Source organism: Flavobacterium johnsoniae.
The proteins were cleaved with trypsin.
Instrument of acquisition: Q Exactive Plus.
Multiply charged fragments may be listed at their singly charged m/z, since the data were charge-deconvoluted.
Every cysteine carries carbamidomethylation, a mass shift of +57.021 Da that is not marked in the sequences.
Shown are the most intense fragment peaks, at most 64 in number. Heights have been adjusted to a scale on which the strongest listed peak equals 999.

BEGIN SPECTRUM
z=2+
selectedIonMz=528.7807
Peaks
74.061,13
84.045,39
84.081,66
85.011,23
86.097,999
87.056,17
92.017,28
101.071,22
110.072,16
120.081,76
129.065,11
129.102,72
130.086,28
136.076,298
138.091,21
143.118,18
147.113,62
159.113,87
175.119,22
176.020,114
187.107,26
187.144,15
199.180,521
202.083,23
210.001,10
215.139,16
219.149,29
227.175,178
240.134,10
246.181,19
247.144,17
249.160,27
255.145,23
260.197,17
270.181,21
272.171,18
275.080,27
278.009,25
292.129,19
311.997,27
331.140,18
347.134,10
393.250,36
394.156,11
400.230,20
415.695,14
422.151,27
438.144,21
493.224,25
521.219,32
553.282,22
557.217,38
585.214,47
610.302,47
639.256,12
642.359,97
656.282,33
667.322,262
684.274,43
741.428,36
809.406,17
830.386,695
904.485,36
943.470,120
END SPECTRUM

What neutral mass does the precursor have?
Take the m/z, subtract 1.00728, multiply what remains by 2, and you get 1055.547 Da.

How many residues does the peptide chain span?
9 amino acid residues.

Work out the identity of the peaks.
{"147.113": "y1 +K", "246.181": "y2 +V", "393.250": "y3 +F", "553.282": "y4 +C", "610.302": "y5 +G", "667.322": "y6 +G", "830.386": "y7 +Y", "415.695": "y7^2", "943.470": "y8 +L", "227.175": "b2 +IL", "129.102": "y1-H2O", "130.086": "y1-NH3", "199.180": "a2", "219.149": "internal FV-CO", "247.144": "internal FV", "275.080": "internal GGC", "422.151": "internal GGCF", "438.144": "internal YGGC", "84.081": "K-NH3 immonium", "86.097": "L/I immonium", "120.081": "F immonium", "136.076": "Y immonium"}

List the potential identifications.
* ILYGGCFVK [99%]

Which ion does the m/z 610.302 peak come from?
The peak at m/z 610.302 belongs to y5, i.e. the last 5 residues (GCFVK), charge 1+.

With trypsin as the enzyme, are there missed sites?
There are none.

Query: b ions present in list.
b2.

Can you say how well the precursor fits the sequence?
From the calculated m/z, 528.7810, an error of -0.5 ppm follows.